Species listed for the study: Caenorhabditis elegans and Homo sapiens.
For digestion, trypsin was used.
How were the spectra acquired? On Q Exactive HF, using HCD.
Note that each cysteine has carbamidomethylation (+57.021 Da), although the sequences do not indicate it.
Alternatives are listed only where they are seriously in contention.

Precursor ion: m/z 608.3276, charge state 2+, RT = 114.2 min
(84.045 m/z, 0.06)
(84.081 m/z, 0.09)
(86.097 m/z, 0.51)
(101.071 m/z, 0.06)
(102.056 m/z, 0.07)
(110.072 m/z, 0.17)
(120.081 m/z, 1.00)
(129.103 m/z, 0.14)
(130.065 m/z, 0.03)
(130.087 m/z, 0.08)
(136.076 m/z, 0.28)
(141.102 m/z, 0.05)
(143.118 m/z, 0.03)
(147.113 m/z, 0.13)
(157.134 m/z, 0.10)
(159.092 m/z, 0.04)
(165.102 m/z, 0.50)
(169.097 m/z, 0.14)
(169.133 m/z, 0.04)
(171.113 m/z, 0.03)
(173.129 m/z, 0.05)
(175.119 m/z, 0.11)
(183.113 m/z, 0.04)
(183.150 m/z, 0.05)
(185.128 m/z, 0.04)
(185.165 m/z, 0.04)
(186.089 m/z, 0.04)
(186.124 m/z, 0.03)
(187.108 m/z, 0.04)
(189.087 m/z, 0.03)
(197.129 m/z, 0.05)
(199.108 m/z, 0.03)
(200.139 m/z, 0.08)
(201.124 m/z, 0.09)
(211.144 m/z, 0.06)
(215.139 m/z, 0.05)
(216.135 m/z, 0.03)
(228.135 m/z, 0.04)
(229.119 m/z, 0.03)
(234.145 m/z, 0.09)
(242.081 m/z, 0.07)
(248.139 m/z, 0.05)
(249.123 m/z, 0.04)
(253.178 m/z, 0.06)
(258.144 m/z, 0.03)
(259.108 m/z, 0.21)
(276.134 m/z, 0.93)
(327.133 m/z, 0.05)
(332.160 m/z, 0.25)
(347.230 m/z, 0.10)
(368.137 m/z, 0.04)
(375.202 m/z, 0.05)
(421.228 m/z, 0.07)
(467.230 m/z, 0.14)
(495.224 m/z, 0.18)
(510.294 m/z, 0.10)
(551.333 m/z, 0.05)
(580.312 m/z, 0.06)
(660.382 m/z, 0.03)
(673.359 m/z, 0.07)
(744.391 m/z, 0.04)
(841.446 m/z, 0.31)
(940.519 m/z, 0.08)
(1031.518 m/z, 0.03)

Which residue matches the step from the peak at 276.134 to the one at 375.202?
The observed gap, 99.068, agrees with the residue mass of valine (V), 99.068.

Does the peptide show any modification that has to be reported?
None.

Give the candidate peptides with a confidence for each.
FQVPAYYLSK (99%)

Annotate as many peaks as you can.
immonium Q-17 = 84.05, immonium K-17 = 84.08, immonium L/I = 86.10, immonium Q = 101.07, immonium F = 120.08, y1-18 = 129.10, y1-17 = 130.09, immonium Y = 136.08, int PA-28 = 141.10, y1 = 147.11, int PA = 169.10, int VP-28 = 169.13, int LS-28 = 173.13, int LS-18 = 183.11, int VP = 197.13, int QV-28 = 200.14, int LS = 201.12, y2-18 = 216.14, int QV = 228.14, y2 = 234.15, a2 = 248.14, b2-17 = 259.11, b2 = 276.13, int YY = 327.13, int PAY = 332.16, y3 = 347.23, b3 = 375.20, y7^2 = 421.23, int PAYY = 495.22, y4 = 510.29, y5 = 673.36, y6 = 744.39, y7 = 841.45, y8 = 940.52

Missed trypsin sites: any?
None present.

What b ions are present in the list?
b2 and b3.

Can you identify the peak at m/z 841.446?
The m/z 841.446 peak is y7, meaning the last 7 residues (PAYYLSK), charge 1+.